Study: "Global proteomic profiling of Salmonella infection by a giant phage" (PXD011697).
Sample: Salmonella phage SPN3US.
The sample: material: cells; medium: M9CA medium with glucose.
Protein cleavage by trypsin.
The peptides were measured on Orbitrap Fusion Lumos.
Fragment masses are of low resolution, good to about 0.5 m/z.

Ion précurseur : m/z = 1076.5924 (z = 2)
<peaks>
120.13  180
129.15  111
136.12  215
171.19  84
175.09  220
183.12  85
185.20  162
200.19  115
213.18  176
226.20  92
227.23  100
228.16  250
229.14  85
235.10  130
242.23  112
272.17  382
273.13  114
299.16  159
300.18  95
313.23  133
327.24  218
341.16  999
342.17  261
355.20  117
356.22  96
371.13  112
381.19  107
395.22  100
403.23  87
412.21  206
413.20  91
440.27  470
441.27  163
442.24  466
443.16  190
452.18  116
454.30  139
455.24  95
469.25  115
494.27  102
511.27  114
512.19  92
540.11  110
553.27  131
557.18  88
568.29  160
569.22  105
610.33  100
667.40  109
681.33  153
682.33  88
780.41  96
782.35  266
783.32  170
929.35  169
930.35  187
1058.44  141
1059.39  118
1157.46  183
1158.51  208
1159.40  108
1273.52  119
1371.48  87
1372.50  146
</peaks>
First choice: IVQVIGAVVDVEFPQ[Deamidated]DAVPR, 0.55; IVQVIGAVVDVEFPQDAVPR as its M+1 isotope, 0.30; something unlisted, 0.15
Peak labels under the best match: 341.16 -> b(3) | 440.27 -> b(4) | 442.24 -> y(4) | 272.17 -> y(2) | 175.09 -> y(1) | 1158.51 -> y(10) | 412.21 -> a(4) | 443.16 -> y(4) isotope | 930.35 -> y(8) | 120.13 -> F immonium | 213.18 -> b(2) | 783.32 -> y(7) | 441.27 -> b(4) isotope | 185.20 -> a(2) | 681.33 -> b(7) | 1372.50 -> y(12) | 313.23 -> a(3) | 553.27 -> b(5) | 1273.52 -> y(11) | 371.13 -> y(3) | 1159.40 -> y(10) isotope | 610.33 -> b(6) | 780.41 -> b(8) | 557.18 -> y(5) | 682.33 -> b(7) isotope